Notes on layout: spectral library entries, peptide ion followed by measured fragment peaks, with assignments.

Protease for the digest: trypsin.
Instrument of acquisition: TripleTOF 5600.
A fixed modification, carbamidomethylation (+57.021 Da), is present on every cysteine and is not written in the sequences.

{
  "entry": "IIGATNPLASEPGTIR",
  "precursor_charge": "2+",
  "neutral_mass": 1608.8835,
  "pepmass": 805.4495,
  "peak_list": [[183.156,1],[199.179,12,"a2"],[212.106,2],[216.093,2],[227.173,4,"b2"],[228.126,1],[230.110,2],[242.147,1],[257.149,1],[284.197,6,"b3"],[288.205,2,"y2"],[297.205,2],[325.189,5,"int. NPL"],[327.237,2,"a4"],[344.153,2],[355.232,3,"b4"],[438.252,5],[456.250,2],[457.241,3],[482.264,3],[508.296,2],[520.789,2,"y10(2+)"],[526.293,5,"y5-NH3"],[535.287,3],[543.329,31,"y5"],[552.311,2,"b6-H2O"],[553.303,8,"b6-NH3"],[570.320,6,"b6"],[622.337,3],[670.396,2],[672.380,6,"y6"],[692.862,2],[709.346,2],[759.399,23,"y7"],[760.370,3],[797.425,3],[824.380,4],[830.436,17,"y8"],[830.490,5],[851.494,2,"b9"],[859.457,2],[923.455,6],[943.531,6,"y9"],[1022.568,1,"y10-H2O"],[1036.522,3],[1040.576,69,"y10"],[1067.593,3,"b11"],[1073.573,2],[1137.585,10,"y11-NH3"],[1141.613,1],[1154.613,12,"y11"],[1255.675,11,"y12"],[1256.658,3],[1365.759,1],[1383.706,9,"y14"],[1384.738,4],[1591.893,5],[1609.896,100,"p"]]
}
Confidence: 99%

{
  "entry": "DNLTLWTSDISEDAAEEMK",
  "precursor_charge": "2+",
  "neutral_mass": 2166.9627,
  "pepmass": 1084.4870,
  "peak_list": [[230.077,2,"b2"],[343.158,2,"b3"],[407.197,1,"y3"],[409.176,2],[426.198,7,"b4-H2O"],[427.190,1,"b4-NH3"],[444.201,4,"b4"],[522.252,2],[536.245,3,"y4"],[539.282,9,"b5-H2O"],[540.262,2,"b5-NH3"],[557.290,5,"b5"],[607.270,2,"y5"],[678.317,1,"y6"],[725.360,1,"b6-H2O"],[726.337,4,"b6-NH3"],[743.362,4,"b6"],[793.339,3,"y7"],[826.417,2,"b7-H2O"],[844.417,3,"b7"],[914.429,2,"b8-NH3"],[922.382,2,"y8"],[1008.473,2],[1009.429,13,"y9"],[1010.409,2],[1046.482,1,"b9"],[1066.494,7],[1075.487,3,"p-H2O(2+)"],[1075.974,2,"p-NH3(2+)"],[1122.490,2,"y10"],[1141.575,1],[1142.538,1,"b10-NH3"],[1159.575,4,"b10"],[1237.526,4,"y11"],[1324.556,10,"y12"],[1425.595,14,"y13"],[1611.627,4],[1611.699,16,"y14"],[1724.768,3,"y15"],[2167.975,100,"p"]]
}
Confidence: 99%